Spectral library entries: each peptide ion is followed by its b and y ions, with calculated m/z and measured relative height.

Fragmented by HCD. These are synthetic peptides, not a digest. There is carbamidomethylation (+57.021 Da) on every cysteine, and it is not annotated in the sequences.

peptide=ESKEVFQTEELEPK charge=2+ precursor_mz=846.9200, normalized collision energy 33
147.113 8 y1
217.082 2 b2
244.166 100 y2
345.177 9 b3
373.208 7 y3
474.219 29 b4
486.292 11 y4
573.288 15 b5
615.335 9 y5
720.356 5 b6
738.883 11 y12++
744.377 8 y6
782.399 5 y13++
845.425 19 y7
848.415 4 b7
949.463 2 b8
973.484 17 y8
1078.505 2 b9
1120.552 46 y9
1207.548 3 b10
1219.620 23 y10
1320.632 4 b11
1348.663 15 y11
1449.674 4 b12

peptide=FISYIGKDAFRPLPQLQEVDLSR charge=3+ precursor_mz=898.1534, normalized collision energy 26
175.119 32 y1
261.160 27 b2
348.192 21 b3
375.235 22 y3
511.255 17 b4
849.470 24 y14++
884.989 26 y15++
942.502 45 y16++
1035.061 100 y18++
1091.603 45 y19++
1159.613 16 b20++
1216.650 75 y21++

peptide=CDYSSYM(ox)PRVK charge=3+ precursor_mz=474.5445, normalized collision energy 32
147.113 33 y1
246.181 2 y2
250.171 5 y4++
276.065 34 b2
323.689 8 y5++
402.282 2 y3
405.221 11 y6++
439.128 13 b3
448.737 19 y7++
492.253 33 y8++
499.335 100 y4
526.160 3 b4
573.784 16 y9++
613.192 4 b5
631.298 6 y10++
646.370 28 y5
776.256 2 b6
809.434 13 y6
896.466 14 y7
983.498 15 y8

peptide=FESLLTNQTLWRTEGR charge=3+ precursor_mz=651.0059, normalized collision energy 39
175.119 39 y1
181.095 2 y3++
232.140 90 y2
277.118 98 b2
309.670 2 y5++
361.183 9 y3
364.150 35 b3
402.709 6 y6++
459.251 7 y7++
462.231 28 y4
477.234 2 b4
509.775 8 y8++
573.804 11 y9++
618.332 2 y5
630.826 33 y10++
681.350 87 y11++
737.892 83 y12++
794.434 25 y13++
804.411 4 y6
805.409 2 b7
837.950 100 y14++
902.471 19 y15++
917.495 2 y7
1018.543 3 y8
1146.601 2 y9
1260.644 2 y10

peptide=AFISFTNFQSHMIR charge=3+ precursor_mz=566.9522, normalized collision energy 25
219.113 41 b2
332.197 5 b3
419.229 6 b4
567.280 63 y9++
640.807 24 b11++
640.814 24 y10++
684.330 100 y11++
740.872 87 y12++
771.393 6 y6
1032.504 5 y8

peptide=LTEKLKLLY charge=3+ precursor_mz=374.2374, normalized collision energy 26
182.081 61 y1
215.139 8 b2
295.165 10 y2
357.231 4 b6++
389.265 11 y6++
413.773 30 b7++
453.787 6 y7++
470.315 11 b8++
472.277 6 b4
504.310 100 y8++
536.344 9 y4
585.361 4 b5
649.428 14 y5
713.456 16 b6
777.523 18 y6
826.540 31 b7

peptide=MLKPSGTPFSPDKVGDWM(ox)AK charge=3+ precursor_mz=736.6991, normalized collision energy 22
147.113 3 y1
245.132 8 b2
373.227 12 b3
475.742 4 y8++
551.265 10 y4
581.782 8 y10++
625.298 3 y11++
715.381 34 b7
723.313 6 y6
743.392 4 b14++
747.358 5 y13++
822.381 4 y7
826.393 3 y15++
829.416 7 b16++
918.435 100 y17++
982.483 10 y18++
1046.534 3 b10

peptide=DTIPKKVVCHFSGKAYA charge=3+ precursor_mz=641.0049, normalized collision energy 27
217.082 32 b2
253.118 27 y2
440.719 8 y8++
520.735 7 y9++
589.821 13 b10++
596.304 48 y6
663.355 15 b11++
683.850 9 y12++
706.871 7 b12++
743.372 21 y7
796.424 100 y14++
799.430 22 b14++
834.948 24 b15++
880.431 12 y8
1040.462 6 y9

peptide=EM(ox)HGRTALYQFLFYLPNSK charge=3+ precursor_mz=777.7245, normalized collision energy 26
147.113 3 y1
234.145 5 y2
277.085 5 b2
348.188 3 y3
400.179 6 b7++
414.144 1 b3
434.732 4 y7++
445.241 88 y4
456.721 18 b8++
491.274 3 y8++
538.253 22 b9++
558.325 32 y5
564.808 3 y9++
602.282 100 b10++
628.837 2 y10++
675.817 97 b11++
710.369 3 y11++
721.388 63 y6
732.359 64 b12++
799.352 3 b7
805.893 32 b13++
868.456 100 y7
887.424 19 b14++
912.436 16 b8
931.004 1 y15++
943.967 12 b15++
959.515 4 y16++
981.540 44 y8
1028.044 10 y17++
1075.499 11 b9
1128.609 31 y9
1203.557 8 b10
1256.667 8 y10
1350.626 3 b11
1419.731 3 y11
1463.710 1 b12

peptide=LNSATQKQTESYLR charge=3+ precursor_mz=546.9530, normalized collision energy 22
175.119 1 y1
228.134 25 b2
288.203 1 y2
315.166 4 b3
372.206 1 b7++
384.698 2 y6++
386.203 1 b4
436.235 3 b8++
448.727 1 y7++
451.266 2 y3
486.759 3 b9++
487.251 2 b5
512.775 3 y8++
538.298 14 y4
551.280 4 b10++
576.804 4 y9++
615.310 1 b6
627.328 24 y10++
662.846 16 y11++
667.341 9 y5
706.362 100 y12++
743.405 2 b7
763.384 34 y13++
768.389 10 y6
871.463 1 b8
896.447 3 y7
972.511 1 b9